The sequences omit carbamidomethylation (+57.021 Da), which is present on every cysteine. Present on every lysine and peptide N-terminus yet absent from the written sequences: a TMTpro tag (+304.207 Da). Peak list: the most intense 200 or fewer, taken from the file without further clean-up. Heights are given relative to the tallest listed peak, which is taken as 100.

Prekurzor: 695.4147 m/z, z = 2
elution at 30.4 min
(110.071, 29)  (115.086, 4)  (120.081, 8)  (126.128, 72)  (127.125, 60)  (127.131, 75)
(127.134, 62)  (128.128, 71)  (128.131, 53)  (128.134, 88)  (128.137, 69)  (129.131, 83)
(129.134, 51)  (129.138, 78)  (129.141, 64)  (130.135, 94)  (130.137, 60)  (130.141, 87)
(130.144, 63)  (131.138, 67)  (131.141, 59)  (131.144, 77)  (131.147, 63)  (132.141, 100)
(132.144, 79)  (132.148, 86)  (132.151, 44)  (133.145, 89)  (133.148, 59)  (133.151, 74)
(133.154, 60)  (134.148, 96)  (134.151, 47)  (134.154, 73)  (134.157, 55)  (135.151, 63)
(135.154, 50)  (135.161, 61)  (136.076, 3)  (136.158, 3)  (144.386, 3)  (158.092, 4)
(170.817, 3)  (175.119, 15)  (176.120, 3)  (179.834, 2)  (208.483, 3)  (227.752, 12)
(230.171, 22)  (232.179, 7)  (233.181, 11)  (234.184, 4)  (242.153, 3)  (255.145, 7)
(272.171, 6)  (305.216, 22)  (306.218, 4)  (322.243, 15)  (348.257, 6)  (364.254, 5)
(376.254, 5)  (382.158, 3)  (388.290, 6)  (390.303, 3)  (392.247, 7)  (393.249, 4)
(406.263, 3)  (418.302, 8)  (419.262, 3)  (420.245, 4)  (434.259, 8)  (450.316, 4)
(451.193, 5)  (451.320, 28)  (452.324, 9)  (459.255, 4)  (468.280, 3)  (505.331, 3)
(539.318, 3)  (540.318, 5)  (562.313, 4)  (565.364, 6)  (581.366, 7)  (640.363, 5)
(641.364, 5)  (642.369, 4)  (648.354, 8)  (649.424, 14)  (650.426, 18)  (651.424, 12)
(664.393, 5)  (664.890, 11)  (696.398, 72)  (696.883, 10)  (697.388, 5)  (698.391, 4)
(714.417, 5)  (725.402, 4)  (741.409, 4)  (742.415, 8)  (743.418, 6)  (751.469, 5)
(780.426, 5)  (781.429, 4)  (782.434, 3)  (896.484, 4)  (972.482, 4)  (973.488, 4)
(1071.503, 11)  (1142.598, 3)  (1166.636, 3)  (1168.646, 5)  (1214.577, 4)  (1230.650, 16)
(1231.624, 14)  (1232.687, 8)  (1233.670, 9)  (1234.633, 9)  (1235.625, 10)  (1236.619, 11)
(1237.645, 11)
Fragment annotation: 120.081: Imm-F, 126.128: tag reporter, 127.125: tag reporter, 127.131: tag reporter, 127.134: tag reporter, 128.128: tag reporter, 128.131: tag reporter, 128.134: tag reporter, 128.137: tag reporter, 129.131: tag reporter, 129.134: tag reporter, 129.138: tag reporter, 129.141: tag reporter, 130.135: tag reporter, 130.137: tag reporter, 130.141: tag reporter, 130.144: tag reporter, 131.138: tag reporter, 131.141: tag reporter, 131.144: tag reporter, 131.147: tag reporter, 132.141: tag reporter, 132.144: tag reporter, 132.148: tag reporter, 132.151: tag reporter, 133.145: tag reporter, 133.148: tag reporter, 133.151: tag reporter, 133.154: tag reporter, 134.148: tag reporter, 134.151: tag reporter, 134.154: tag reporter, 134.157: tag reporter, 135.151: tag reporter, 135.154: tag reporter, 135.161: tag reporter, 136.158: tag reporter isotope, 305.216: cleaved tag, 306.218: cleaved tag isotope, 364.254: a1, 392.247: b1, 451.320: y1, 452.324: y1 isotope, 539.318: b2, 640.363: b3, 649.424: y3, 741.409: b4
Putative peptide: SFTTPTK
Confidence in the match: highly likely
PTMs: only the fixed ones
Precursor error: -0.9 ppm
Backbone bonds with an ion: 5 of 6
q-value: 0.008
Observed mass: 1388.815 Da

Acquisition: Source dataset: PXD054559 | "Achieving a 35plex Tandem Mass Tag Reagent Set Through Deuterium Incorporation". The analysed material came from Homo sapiens. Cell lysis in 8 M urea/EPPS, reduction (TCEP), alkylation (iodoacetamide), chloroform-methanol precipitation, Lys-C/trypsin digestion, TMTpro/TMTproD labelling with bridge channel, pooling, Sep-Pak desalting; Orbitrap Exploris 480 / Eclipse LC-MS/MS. Sample conditions: material: cells. Enzyme: trypsin. Fragmentation mode: HCD.